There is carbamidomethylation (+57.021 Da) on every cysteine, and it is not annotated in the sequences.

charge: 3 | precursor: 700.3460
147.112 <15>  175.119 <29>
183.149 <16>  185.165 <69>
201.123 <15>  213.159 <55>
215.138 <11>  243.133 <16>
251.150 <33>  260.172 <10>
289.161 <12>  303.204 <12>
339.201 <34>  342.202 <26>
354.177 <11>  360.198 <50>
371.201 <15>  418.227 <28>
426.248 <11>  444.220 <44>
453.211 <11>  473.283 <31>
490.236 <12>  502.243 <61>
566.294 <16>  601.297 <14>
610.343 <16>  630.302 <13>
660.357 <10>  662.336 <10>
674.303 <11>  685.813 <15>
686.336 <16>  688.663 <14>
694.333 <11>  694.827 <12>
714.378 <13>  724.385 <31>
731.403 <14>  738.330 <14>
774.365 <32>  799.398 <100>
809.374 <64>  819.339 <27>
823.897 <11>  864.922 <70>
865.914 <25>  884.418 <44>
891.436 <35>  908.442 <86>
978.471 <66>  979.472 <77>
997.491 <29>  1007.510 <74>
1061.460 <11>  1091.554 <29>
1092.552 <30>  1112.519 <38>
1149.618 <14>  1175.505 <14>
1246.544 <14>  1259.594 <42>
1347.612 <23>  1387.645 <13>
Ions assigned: y1 = 175.119, y2 = 289.161, int PLQ = 339.201, b2-17 = 354.177, y3 = 360.198, b2 = 371.201, y4 = 473.283, b3 = 502.243, int PLQFD = 601.297, y5 = 610.343, y10^2 = 630.302, y11-17^2 = 685.813, y11^2 = 694.333, int PLQFDL = 714.378, y6 = 724.385, y13^2 = 799.398, y14^2 = 864.922, y7 = 884.418, y8 = 997.491, y9 = 1112.519, y10 = 1259.594, y11 = 1387.645
Peptide candidates:
* K[GG]QMPLQFDLCNHIANR (confidence 0.99)
Formula: C89H143N29O26S2 | Calculated mass: 2098.0200 Da | Bonds covered: 13 of 15 | Taxon: Mus musculus | Observed mass: 2098.016 Da | Order not shown by the fragments: K1-Q2, P4-L5

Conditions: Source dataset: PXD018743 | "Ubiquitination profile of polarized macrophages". The sample is from Mus musculus. Experimental condition: material: macrophages; treatment: vehicle (PBS); extract: K-ε-GG ubiquitin remnant peptide enrichment. Proteolysis was carried out with trypsin. Instrument: Q Exactive; fragmentation: HCD.